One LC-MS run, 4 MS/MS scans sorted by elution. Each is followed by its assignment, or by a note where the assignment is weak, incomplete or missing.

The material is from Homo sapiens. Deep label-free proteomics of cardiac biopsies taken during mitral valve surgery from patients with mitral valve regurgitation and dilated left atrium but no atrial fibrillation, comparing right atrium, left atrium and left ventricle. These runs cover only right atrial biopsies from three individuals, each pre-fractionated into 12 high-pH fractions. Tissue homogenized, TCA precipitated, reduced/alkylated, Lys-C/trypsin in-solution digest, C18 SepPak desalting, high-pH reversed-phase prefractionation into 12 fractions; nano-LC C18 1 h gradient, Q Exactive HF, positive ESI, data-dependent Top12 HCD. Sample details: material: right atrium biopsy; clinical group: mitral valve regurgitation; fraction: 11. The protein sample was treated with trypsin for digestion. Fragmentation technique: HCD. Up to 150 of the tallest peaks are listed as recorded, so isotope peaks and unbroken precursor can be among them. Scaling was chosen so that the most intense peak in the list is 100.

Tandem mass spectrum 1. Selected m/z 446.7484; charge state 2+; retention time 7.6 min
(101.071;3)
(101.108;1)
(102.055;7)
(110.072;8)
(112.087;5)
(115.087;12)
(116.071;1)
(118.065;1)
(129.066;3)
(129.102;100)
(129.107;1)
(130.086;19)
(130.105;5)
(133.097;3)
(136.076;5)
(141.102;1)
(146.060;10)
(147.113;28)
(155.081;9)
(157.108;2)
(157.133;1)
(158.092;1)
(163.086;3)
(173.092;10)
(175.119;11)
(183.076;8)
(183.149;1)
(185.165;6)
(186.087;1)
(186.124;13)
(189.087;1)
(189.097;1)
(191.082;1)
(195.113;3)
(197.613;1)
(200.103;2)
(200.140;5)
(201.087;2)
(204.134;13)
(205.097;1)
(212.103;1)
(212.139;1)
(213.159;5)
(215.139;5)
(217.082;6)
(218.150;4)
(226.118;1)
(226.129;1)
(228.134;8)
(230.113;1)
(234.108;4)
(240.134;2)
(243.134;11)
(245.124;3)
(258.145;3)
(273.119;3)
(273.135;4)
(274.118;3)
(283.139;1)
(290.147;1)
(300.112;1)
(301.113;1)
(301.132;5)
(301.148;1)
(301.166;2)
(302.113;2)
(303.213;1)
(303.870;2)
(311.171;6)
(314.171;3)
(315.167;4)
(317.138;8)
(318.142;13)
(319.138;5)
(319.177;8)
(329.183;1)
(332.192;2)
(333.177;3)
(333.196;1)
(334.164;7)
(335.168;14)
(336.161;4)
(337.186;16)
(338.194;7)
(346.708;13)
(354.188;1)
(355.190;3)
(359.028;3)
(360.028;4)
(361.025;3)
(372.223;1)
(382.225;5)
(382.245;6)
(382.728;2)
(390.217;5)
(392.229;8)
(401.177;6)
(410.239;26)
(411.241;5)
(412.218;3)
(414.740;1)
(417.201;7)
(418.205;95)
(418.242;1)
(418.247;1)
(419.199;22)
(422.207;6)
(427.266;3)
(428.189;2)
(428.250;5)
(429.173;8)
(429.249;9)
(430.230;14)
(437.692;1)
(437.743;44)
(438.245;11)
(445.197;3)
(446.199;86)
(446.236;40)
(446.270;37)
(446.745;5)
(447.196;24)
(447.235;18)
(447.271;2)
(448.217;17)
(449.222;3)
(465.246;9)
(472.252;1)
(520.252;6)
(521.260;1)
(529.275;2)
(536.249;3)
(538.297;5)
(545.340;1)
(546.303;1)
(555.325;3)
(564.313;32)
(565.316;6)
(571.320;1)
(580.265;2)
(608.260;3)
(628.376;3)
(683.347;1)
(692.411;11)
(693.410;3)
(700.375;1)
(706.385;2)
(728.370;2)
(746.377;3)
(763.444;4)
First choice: EAKVQW[+3.9949]K (confidence 0.90)
What each peak is:
101.071: imm Q
101.108: imm K
102.055: a1
129.102: y1-H2O
130.086: y1-NH3
130.105: y1-H2O M+1
147.113: y1
173.092: a2
183.076: b2-H2O
201.087: b2
311.171: b3-H2O
319.177: y2-H2O
329.183: b3
337.186: y2
338.194: y5-NH3++
346.708: y5++
382.225: y6++
382.728: y6++ M+1
410.239: b4-H2O
411.241: b4-H2O M+1
418.205: internal-VQW[+3.9949]
427.266: internal-AKVQ
428.250: b4
437.743: parent-H2O++
438.245: parent-H2O++ M+1
446.745: parent++
447.235: y3-H2O
465.246: y3
538.297: b5-H2O
546.303: y4-H2O
564.313: y4
565.316: y4 M+1
692.411: y5
693.410: y5 M+1
728.370: b6-H2O
746.377: b6
763.444: y6

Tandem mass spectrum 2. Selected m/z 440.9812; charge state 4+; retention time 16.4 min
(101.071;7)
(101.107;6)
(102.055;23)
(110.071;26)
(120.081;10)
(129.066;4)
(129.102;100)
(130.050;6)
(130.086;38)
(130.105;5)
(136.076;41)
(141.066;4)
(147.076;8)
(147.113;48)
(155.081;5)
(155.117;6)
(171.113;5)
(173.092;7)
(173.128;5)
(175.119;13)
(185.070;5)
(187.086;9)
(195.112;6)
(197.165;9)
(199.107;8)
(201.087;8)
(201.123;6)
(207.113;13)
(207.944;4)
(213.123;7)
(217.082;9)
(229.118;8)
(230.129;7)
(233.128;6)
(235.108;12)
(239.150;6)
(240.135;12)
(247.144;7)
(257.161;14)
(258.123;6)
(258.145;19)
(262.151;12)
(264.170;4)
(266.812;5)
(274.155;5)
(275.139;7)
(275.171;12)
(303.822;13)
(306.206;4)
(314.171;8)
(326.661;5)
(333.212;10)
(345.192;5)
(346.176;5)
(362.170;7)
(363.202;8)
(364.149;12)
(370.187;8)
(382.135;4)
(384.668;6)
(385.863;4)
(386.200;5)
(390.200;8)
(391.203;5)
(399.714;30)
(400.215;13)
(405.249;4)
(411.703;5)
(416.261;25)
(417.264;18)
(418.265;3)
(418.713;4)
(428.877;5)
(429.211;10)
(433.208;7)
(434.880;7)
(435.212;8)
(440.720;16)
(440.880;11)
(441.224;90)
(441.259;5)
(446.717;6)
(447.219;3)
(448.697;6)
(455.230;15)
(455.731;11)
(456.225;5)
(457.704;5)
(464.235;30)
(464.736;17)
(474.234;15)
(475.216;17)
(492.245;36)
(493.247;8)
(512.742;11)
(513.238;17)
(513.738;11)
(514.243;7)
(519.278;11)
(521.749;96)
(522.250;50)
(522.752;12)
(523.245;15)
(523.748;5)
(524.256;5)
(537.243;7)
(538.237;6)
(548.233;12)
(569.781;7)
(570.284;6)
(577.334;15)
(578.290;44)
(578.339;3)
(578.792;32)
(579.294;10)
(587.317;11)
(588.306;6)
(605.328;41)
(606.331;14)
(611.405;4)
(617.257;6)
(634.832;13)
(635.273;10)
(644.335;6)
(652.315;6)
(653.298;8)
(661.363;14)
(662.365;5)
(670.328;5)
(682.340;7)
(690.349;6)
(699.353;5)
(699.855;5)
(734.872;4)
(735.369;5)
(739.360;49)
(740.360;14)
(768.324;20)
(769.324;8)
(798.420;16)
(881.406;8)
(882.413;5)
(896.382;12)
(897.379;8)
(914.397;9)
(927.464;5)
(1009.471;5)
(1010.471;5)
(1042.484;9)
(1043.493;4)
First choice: KYAELLDEHRTEQK isolated at M+1 (confidence 0.99)
What each peak is:
101.071: imm Q
101.107: a1
102.055: imm E
110.071: imm H
129.102: y1-H2O
130.086: y1-NH3
130.105: y1-H2O M+1
136.076: imm Y
147.113: y1
173.092: internal-AE-CO
201.087: internal-AE
201.123: internal-LD-CO
207.113: internal-YA-CO
229.118: internal-LD
235.108: internal-YA
257.161: y2-H2O
258.145: y2-NH3
264.170: a2
266.812: y6+++
274.155: b2-H2O
275.139: b2-NH3
275.171: y2
314.171: internal-AEL
345.192: b3-H2O
346.176: b3-NH3
363.202: b3
364.149: internal-YAE
382.135: internal-DEH
385.863: y9+++
386.200: y3-H2O
399.714: y6++
400.215: y6++ M+1
455.230: y7-H2O++
455.731: y7-H2O++ M+1
464.235: y7++
464.736: y7++ M+1
474.234: b4-H2O
475.216: b4-NH3
492.245: b4
493.247: b4 M+1
512.742: y8-H2O++
513.238: y8-NH3++
513.738: y8-NH3++ M+1
514.243: y8-NH3++ M+2
521.749: y8++
522.250: y8++ M+1
522.752: y8++ M+2
524.256: internal-EHRT
538.237: internal-DEHR
569.781: y9-NH3++
570.284: y9-NH3++ M+1
577.334: a5
578.290: y9++
578.339: a5 M+1
578.792: y9++ M+1
579.294: y9++ M+2
587.317: b5-H2O
588.306: b5-NH3
605.328: b5
606.331: b5 M+1
634.832: y10++
644.335: y5-NH3
661.363: y5
662.365: y5 M+1
690.349: y11-H2O++
699.353: y11++
699.855: y11++ M+1
734.872: y12++
735.369: y12++ M+1
798.420: y6
927.464: y7
1042.484: y8
1043.493: y8 M+1

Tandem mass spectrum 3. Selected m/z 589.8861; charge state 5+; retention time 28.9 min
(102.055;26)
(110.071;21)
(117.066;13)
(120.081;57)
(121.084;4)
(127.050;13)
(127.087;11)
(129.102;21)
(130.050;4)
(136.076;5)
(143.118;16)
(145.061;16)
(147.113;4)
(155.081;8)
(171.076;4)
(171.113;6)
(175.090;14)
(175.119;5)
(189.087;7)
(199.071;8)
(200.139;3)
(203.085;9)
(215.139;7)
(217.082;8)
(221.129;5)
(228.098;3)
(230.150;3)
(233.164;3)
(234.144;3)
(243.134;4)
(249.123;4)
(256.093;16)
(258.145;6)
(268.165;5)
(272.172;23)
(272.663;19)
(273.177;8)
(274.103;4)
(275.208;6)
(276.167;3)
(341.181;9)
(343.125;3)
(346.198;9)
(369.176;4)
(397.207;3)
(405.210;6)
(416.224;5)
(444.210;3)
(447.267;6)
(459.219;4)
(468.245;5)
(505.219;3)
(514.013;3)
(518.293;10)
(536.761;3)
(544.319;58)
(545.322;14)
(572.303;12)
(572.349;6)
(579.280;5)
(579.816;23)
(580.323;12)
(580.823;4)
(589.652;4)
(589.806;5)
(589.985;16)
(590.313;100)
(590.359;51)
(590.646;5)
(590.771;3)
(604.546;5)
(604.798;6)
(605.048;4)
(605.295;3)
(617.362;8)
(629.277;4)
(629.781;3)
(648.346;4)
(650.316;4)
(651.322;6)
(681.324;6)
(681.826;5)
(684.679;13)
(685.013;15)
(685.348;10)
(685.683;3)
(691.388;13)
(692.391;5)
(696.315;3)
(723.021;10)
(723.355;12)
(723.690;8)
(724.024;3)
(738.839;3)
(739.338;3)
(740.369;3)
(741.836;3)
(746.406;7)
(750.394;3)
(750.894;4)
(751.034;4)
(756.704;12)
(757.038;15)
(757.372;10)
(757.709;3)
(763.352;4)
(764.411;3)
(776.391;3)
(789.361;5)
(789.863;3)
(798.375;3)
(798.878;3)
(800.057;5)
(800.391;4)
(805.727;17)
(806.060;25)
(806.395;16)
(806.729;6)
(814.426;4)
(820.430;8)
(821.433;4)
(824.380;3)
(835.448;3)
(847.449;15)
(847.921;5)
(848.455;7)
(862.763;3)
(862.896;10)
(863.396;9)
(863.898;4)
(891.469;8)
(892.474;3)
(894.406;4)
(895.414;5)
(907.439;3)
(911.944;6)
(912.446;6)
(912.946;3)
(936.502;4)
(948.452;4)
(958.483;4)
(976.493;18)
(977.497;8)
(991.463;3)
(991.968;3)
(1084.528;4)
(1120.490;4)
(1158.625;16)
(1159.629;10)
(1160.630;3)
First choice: GSESGIFTN[+0.9840]TKESSSHHPGIAEFPSRGK (confidence 0.65) / another sequence or form (confidence 0.35)
What each peak is:
102.055: imm E
110.071: imm H
117.066: a2
120.081: imm F
121.084: imm F M+1
127.050: b2-H2O
127.087: internal-PG-CO
129.102: y1-H2O
143.118: internal-GI-CO
145.061: b2
147.113: y1
155.081: internal-PG
171.113: internal-GI
189.087: internal-SE-CO
199.071: internal-SE-H2O
217.082: internal-SE
221.129: internal-FT-CO
230.150: internal-TK
249.123: internal-FT
256.093: b3-H2O
258.145: internal-KE
268.165: internal-PGI
272.663: y5++
274.103: b3
343.125: b4-H2O
346.198: y6++
405.210: internal-SGIF
447.267: y4
468.245: internal-PGIAE
544.319: y5
545.322: y5 M+1
579.816: y11++
580.323: y11++ M+1
580.823: y11++ M+2
648.346: y12++
684.679: y19+++
685.013: y19+++ M+1
685.348: y19+++ M+2
685.683: y19+++ M+3
691.388: y6
692.391: y6 M+1
723.021: y20+++
723.355: y20+++ M+1
723.690: y20+++ M+2
724.024: y20+++ M+3
756.704: y21+++
757.038: y21+++ M+1
757.372: y21+++ M+2
757.709: y21+++ M+3
805.727: y22+++
806.060: y22+++ M+1
806.395: y22+++ M+2
806.729: y22+++ M+3
820.430: y7
821.433: y7 M+1
891.469: y8
892.474: y8 M+1
911.944: y17++
912.446: y17++ M+1
912.946: y17++ M+2
1158.625: y11
1159.629: y11 M+1
1160.630: y11 M+2

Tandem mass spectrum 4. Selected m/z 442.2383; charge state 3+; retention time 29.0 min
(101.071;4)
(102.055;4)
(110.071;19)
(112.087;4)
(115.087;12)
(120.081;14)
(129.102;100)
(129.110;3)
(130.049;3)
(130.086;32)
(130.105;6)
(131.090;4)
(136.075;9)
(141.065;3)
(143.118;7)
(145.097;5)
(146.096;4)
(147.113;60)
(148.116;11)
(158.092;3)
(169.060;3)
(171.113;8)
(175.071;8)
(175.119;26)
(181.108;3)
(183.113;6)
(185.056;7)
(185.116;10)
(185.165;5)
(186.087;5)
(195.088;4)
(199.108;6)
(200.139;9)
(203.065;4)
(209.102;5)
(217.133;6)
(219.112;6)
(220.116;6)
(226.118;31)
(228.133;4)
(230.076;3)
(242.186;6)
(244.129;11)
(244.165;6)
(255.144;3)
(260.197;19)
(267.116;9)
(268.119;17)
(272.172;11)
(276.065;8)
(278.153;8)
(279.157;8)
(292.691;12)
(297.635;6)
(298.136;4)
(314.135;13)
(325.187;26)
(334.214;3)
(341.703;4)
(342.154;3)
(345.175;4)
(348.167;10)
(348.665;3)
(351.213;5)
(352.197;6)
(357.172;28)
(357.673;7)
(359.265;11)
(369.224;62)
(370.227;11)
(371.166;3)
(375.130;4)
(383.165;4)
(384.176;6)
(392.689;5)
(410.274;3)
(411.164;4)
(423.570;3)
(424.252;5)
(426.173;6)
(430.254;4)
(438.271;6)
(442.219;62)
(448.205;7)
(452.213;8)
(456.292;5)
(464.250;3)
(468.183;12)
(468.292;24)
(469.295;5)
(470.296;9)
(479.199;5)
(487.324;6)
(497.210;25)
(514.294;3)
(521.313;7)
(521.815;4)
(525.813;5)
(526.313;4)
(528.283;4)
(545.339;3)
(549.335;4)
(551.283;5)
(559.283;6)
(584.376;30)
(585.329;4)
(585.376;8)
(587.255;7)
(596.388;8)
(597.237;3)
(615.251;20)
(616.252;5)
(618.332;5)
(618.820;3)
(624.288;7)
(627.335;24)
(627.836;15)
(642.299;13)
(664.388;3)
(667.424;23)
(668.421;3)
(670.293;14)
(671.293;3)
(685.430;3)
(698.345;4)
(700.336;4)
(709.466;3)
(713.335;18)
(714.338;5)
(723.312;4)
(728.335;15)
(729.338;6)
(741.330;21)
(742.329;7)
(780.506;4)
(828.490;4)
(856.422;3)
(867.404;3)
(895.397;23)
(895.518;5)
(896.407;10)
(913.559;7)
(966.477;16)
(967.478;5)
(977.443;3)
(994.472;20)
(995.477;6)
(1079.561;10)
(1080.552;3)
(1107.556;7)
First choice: AD[-18.0106]DGRPFPQVIK (confidence 0.45) / ADD[-18.0106]GRPFPQVIK (confidence 0.45)
The site of the modification is ambiguous.
What each peak is for the first candidate:
101.071: imm Q
112.087: imm R-NH3
120.081: imm F
129.102: y1-H2O
130.086: y1-NH3
131.090: y1-NH3 M+1
141.065: a2
147.113: y1
148.116: y1 M+1
169.060: b2
242.186: y2-H2O
244.165: y4++
260.197: y2
292.691: y5++
297.635: b6++
298.136: b6++ M+1
325.187: internal-PQV
359.265: y3
371.166: b7++
426.173: internal-D[-18.0106]DGR
438.271: internal-PQVI
470.296: y4-NH3
479.199: b5-H2O
487.324: y4
497.210: b5
521.313: y9++
521.815: y9++ M+1
584.376: y5
585.376: y5 M+1
618.332: y11-H2O++
618.820: y11-NH3++
627.335: y11++
627.836: y11++ M+1
713.335: a7
714.338: a7 M+1
741.330: b7
742.329: b7 M+1
828.490: y7